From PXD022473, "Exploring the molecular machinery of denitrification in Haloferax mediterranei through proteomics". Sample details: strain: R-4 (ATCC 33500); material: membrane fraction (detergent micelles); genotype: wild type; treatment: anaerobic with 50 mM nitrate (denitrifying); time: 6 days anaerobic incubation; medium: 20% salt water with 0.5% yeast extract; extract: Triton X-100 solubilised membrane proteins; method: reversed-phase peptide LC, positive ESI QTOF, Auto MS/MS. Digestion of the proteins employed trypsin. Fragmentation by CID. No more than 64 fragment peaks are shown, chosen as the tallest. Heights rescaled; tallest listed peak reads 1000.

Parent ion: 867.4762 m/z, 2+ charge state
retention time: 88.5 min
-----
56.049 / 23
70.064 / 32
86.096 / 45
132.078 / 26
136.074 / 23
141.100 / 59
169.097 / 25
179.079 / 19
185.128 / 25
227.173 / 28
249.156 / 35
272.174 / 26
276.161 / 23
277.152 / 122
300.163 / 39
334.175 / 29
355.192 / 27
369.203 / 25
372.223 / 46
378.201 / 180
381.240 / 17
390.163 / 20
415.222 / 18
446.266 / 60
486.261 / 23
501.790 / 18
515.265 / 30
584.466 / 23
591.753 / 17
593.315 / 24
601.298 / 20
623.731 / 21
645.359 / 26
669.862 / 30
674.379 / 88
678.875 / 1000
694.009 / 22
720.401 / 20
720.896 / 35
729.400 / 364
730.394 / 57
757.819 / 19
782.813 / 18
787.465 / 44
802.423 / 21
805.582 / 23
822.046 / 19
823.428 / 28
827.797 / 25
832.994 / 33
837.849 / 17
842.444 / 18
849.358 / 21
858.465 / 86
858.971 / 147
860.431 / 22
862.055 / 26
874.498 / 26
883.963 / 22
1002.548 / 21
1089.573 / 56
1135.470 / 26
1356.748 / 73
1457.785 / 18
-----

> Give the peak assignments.
  446.266 y4
  674.379 y6 +LD
  787.465 y7 +I
  874.498 y8 +S
  1002.548 y9 +Q
  501.790 y9²⁺
  1089.573 y10 +S
  1356.748 y13 +PGL
  678.875 y13²⁺
  1457.785 y14 +T
  729.400 y14²⁺
  277.152 b2 +IY
  378.201 b3 +T
  645.359 b6 +PGL
  372.223 y3-NH3
  669.862 y13-H2O²⁺
  720.401 y14-H2O²⁺
  720.896 y14-NH3²⁺
  802.423 y15-NH3²⁺
  842.444 b8-H2O
  249.156 a2
  858.465 parent-H2O²⁺
  858.971 parent-NH3²⁺
  227.173 int(IL)
  70.064 immonium P
  86.096 immonium L/I
  136.074 immonium Y

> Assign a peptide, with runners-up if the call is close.
IYTPGLSQSILDGITR (confidence 99%)

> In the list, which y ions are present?
y4, y6, y7, y8, y9, y10, y13 and y14.

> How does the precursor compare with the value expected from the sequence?
The theoretical m/z is 867.4753, which gives an error of +1.1 ppm.

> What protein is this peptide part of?
Branched-chain-amino-acid aminotransferase (ilvE2, I3R1E3), residues 209 to 224.

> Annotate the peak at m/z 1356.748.
The peak at m/z 1356.748 is y13: the last 13 residues (PGLSQSILDGITR), charge 1+.